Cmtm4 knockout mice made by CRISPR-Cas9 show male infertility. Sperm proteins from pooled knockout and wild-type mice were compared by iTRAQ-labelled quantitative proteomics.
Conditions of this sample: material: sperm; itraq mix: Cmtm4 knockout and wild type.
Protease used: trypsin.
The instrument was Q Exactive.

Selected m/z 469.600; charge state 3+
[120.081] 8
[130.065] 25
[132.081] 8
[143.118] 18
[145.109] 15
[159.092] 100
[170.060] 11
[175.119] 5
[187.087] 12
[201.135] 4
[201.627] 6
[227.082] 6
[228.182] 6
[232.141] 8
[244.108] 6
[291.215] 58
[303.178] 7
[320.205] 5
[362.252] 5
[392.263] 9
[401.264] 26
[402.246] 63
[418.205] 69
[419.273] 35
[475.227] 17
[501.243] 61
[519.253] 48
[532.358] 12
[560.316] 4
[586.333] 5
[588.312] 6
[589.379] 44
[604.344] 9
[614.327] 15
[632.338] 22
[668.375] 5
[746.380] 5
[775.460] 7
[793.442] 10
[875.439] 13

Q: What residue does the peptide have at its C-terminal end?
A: Lysine, K.

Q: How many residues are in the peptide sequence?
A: The peptide is 10 residues long.

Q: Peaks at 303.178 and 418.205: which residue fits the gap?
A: The observed gap, 115.027, agrees with the residue mass of aspartate (D), 115.027.

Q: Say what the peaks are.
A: 145.109 = intact tag, 159.092 = immonium W, 201.627 = y2-NH3^2, 232.141 = b1, 244.108 = int. WG, 291.215 = y1, 303.178 = b2, 401.264 = y2-H2O, 402.246 = y2-NH3, 418.205 = b3, 419.273 = y2, 501.243 = b4-H2O, 519.253 = b4, 532.358 = y3, 589.379 = y4, 604.344 = a5, 614.327 = b5-H2O, 632.338 = b5, 775.460 = y5, 875.439 = b7

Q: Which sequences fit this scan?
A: [iTRAQ4plex]-SADTLWGIQK[iTRAQ4plex]
Estimated probability: 0.99
Alternative assignments: none

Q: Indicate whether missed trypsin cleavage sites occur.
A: No, none.

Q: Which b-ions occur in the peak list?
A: b1, b2, b3, b4, b5 and b7.

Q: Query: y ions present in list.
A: y1, y2, y3, y4 and y5.

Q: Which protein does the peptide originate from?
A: L-lactate dehydrogenase A chain (Ldha, P06151), residues 319 to 328.